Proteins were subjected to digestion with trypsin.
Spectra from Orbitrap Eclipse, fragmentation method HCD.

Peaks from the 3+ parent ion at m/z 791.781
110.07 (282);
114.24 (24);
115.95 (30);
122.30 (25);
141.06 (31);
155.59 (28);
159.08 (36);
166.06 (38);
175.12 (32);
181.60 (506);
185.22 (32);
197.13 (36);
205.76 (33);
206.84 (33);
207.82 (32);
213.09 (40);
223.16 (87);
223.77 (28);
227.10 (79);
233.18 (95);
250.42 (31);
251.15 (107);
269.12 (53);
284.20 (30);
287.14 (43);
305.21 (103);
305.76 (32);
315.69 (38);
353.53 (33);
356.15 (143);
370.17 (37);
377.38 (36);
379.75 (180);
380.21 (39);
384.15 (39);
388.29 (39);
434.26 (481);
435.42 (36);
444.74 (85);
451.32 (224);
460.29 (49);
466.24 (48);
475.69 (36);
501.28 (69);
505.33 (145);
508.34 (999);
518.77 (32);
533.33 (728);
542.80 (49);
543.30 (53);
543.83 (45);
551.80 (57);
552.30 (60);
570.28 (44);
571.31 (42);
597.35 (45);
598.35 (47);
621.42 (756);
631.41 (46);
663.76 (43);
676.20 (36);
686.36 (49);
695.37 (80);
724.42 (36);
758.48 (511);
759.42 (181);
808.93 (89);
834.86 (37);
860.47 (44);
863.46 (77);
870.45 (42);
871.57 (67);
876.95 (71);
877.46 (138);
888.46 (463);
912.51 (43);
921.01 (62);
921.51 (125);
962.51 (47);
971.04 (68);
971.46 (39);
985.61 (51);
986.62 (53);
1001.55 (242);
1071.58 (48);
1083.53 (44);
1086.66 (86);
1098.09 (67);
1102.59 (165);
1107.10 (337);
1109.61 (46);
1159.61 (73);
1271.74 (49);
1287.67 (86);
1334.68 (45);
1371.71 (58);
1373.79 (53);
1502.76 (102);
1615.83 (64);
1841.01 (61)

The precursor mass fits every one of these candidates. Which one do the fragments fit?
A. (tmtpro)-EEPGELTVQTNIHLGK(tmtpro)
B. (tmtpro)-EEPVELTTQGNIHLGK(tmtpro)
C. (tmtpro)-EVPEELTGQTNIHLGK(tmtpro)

The answer is C.

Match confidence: very high
Fragment assignments: 110.07 = imm(H), 159.08 = int. TG, 197.13 = int. VP, 223.16 = int. IH-28, 227.10 = int. PE, 251.15 = int. IH, 269.12 = int. TGQ-18, 287.14 = int. TGQ, 305.21 = cleaved tag, 356.15 = int. PEE, 379.75 = y4^2, 434.26 = b1, 451.32 = y1, 466.24 = int. TNIH, 505.33 = a2, 508.34 = y2, 533.33 = b2, 543.83 = y7^2, 570.28 = int. PEELT, 621.42 = y3, 758.48 = y4, 759.42 = b4, 860.47 = a5, 870.45 = b5-18, 871.57 = y5, 876.95 = b13^2, 877.46 = b13^2 M+1, 888.46 = b5, 921.01 = y14^2, 921.51 = y14^2 M+1, 985.61 = y6, 986.62 = y6 M+1, 1001.55 = b6, 1086.66 = y7, 1102.59 = b7, 1159.61 = b8, 1271.74 = y9, 1287.67 = b9, 1502.76 = b11, 1841.01 = y14